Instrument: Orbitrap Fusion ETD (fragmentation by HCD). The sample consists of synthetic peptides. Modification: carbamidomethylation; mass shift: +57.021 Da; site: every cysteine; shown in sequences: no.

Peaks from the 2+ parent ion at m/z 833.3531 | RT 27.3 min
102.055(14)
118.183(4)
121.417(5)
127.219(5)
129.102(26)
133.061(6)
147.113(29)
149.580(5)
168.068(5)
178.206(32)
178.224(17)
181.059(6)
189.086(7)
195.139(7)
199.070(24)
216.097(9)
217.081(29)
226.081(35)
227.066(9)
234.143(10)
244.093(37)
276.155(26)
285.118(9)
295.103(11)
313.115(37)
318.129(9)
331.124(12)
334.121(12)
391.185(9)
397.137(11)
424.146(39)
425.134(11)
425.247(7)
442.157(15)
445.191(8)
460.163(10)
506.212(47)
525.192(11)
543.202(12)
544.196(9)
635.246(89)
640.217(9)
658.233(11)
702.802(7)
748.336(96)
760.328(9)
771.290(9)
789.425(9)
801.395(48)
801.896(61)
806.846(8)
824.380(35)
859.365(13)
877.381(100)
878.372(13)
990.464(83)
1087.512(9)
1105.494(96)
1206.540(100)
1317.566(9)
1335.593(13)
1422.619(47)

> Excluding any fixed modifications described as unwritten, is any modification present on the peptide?
No reportable modification.

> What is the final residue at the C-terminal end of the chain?
The residue is lysine (K).

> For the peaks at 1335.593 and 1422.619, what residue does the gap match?
Observed difference: 87.026. Matching residue: serine (S). Residue mass: 87.032.

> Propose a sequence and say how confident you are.
ENSETDLEIEDDEK [almost certain]

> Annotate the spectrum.
102.055 -> a1 | 129.102 -> y1-H2O | 147.113 -> y1 | 189.086 -> internal-SE-CO | 199.070 -> internal-SE-H2O | 216.097 -> a2 | 217.081 -> internal-SE | 226.081 -> b2-H2O | 227.066 -> b2-NH3 | 244.093 -> b2 | 276.155 -> y2 | 313.115 -> b3-H2O | 318.129 -> internal-SET | 331.124 -> b3 | 391.185 -> y3 | 442.157 -> b4-H2O | 460.163 -> b4 | 506.212 -> y4 | 543.202 -> b5-H2O | 544.196 -> b5-NH3 | 635.246 -> y5 | 658.233 -> b6-H2O | 702.802 -> y12-H2O++ | 748.336 -> y6 | 760.328 -> y13-NH3++ | 859.365 -> y7-H2O | 877.381 -> y7 | 878.372 -> y7 M+1 | 990.464 -> y8 | 1105.494 -> y9 | 1206.540 -> y10 | 1317.566 -> y11-H2O | 1335.593 -> y11 | 1422.619 -> y12